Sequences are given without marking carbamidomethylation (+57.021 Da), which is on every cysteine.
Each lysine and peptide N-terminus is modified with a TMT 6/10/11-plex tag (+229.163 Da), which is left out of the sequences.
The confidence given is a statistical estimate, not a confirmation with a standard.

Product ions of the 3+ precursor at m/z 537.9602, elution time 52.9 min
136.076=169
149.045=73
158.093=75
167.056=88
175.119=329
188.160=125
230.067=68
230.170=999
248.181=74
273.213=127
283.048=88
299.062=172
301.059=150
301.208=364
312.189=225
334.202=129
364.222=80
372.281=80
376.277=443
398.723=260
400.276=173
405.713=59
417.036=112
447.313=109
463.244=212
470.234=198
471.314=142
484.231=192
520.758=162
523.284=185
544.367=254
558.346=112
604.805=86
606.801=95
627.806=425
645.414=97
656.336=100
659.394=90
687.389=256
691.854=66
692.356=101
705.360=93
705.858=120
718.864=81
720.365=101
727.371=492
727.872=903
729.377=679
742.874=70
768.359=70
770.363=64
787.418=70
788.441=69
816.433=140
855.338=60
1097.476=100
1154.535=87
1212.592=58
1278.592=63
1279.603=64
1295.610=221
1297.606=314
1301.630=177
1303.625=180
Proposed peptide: AVASEEETPAK + a sodium ion in place of a proton (+21.982 Da) (site open) (confidence 0.90)
Source protein: Neurofilament heavy polypeptide (Nefh, P19246)
Residues: 962-972
Species: Mus musculus
Neutral mass: 1610.859 Da
Fragment matches: 230.17 intact tag | 273.21 a1 | 301.21 b1 | 372.28 a2 | 376.28 y1 | 398.72 y5++ | 400.28 b2 | 447.31 y2 | 463.24 y6++ | 471.31 b3 | 544.37 y3 | 558.35 b4 | 606.80 y9++ | 645.41 y4 | 656.34 y10++ | 659.39 a5 | 687.39 b5 | 788.44 a6 | 816.43 b6 | 1212.59 y9

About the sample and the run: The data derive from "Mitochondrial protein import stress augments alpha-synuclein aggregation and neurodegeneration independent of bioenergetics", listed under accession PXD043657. The sample was prepared from Mus musculus. Experimental condition: material: spinal cord, Triton X-100 insoluble fraction; extract: 0.5% Triton X-100 insoluble fraction. Digestion enzyme: trypsin. Spectrometer: Orbitrap Fusion Lumos.